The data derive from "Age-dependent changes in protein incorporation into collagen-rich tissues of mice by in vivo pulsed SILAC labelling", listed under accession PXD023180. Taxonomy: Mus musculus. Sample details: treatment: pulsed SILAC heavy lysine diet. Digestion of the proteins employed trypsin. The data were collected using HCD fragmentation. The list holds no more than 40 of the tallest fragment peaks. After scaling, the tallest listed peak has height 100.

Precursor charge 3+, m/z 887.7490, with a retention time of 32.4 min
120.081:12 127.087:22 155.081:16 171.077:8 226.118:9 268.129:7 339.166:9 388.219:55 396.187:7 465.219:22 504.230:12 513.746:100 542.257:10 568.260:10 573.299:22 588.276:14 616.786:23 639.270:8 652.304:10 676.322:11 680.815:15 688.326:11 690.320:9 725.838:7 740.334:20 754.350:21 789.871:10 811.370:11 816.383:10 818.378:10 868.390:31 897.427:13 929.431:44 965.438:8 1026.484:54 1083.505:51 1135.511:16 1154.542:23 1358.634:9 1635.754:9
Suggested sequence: GAPGDRGEAGPP(+15.99)GPAGFAGPP(+15.99)GADGQP(+15.99)GAK
Confidence in the match: favoured
Precursor neutral mass: 2660.225 Da
Labelled peaks: [(388.219, "y_4"), (573.299, "y_6"), (688.326, "y_7"), (816.383, "y_9"), (929.431, "y_10"), (465.219, "y_10 2+"), (1026.484, "y_11"), (513.746, "y_11 2+"), (1083.505, "y_12"), (542.257, "y_12 2+"), (1154.542, "y_13"), (1358.634, "y_15"), (897.427, "y_20 2+"), (226.118, "b_3"), (740.334, "b_8"), (811.370, "b_9"), (868.390, "b_10"), (965.438, "b_11"), (1135.511, "b_13"), (568.260, "b_13 2+"), (616.786, "b_14 2+"), (652.304, "b_15 2+"), (680.815, "b_16 2+"), (754.350, "b_17 2+"), (789.871, "b_18 2+"), (1635.754, "b_19"), (818.378, "b_19 2+"), (127.087, "int(PG-CO)"), (155.081, "int(PG)"), (171.077, "int(P(+15.99)G)"), (268.129, "int(GPP(+15.99))"), (339.166, "int(AGPP(+15.99))"), (396.187, "int(P(+15.99)GPAG)"), (120.081, "imm(F)")]